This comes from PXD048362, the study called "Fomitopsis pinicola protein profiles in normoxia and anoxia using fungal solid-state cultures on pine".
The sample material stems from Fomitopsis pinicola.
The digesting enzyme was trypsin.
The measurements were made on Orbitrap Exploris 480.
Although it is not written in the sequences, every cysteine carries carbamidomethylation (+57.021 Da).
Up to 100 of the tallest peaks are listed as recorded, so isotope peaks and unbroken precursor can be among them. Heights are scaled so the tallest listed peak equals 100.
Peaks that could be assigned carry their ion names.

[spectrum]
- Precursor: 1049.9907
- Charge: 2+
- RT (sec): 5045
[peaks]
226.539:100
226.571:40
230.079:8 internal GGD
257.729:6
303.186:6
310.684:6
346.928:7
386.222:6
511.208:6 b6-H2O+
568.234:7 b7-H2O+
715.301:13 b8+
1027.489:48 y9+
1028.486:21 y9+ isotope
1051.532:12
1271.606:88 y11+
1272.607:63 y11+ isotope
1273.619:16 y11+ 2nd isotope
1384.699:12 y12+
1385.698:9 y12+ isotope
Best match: ELGGDGGELPFPGSATFYER
Probability correct: 0.60
Precursor neutral mass: 2097.967 Da